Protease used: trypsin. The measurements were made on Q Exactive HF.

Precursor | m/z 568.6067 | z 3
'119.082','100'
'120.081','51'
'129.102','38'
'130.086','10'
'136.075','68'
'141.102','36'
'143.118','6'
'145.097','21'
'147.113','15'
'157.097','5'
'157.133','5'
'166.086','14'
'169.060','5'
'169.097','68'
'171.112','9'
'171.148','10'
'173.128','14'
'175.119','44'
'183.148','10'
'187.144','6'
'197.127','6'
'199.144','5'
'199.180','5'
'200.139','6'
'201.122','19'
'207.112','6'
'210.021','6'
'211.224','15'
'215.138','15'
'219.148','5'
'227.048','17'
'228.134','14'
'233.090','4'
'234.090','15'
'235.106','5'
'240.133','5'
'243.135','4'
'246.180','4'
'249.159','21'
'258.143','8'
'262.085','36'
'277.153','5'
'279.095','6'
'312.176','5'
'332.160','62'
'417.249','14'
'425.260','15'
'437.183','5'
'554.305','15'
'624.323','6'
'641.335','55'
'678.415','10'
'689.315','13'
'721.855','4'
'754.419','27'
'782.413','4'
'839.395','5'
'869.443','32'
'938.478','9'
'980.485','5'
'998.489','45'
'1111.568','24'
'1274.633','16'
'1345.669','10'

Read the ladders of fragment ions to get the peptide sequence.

Charge 3+ and m/z 568.6067 put the neutral mass of the precursor at 1702.798 Da.

y ions read from the C-terminal end; the starting point is water plus a proton (19.018):
y1 175.119: +156.101 = R
y2 312.176: +137.057 = H
y3 425.260: +113.084 = L/I
y4 554.305: +129.045 = E
y5 641.335: +87.030 = S
y6 754.419: +113.084 = L/I
y7 869.443: +115.024 = D
y8 998.489: +129.046 = E
y9 1111.568: +113.079 = L/I
y10 1274.633: +163.065 = Y
y11 1345.669: +71.036 = A
The gap from the last y ion to the whole peptide (MH+) is 358.14, which corresponds to a gap (residues unknown)

Together the steps give [358.14]AYLEDLSELHR, with each open stretch written as its mass. Any L could be I.

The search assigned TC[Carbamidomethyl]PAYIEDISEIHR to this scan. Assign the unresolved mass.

Gap 358.14 -> TC[Carbamidomethyl]P (358.131)
Total: 1702.798 Da calculated, 1702.798 Da from the precursor.

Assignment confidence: 99%
Fragment annotation: y(1) (175.119), y(2) (312.176), y(3) (425.260), y(4) (554.305), y(5) (641.335), y(6) (754.419), y(7) (869.443), y(8) (998.489), y(9) (1111.568), y(10) (1274.633), y(11) (1345.669), b(2) (262.085), y(8)-H2O (980.485), a(2) (234.090), int PAY (332.160), int PAYIED (689.315), imm Y (136.075)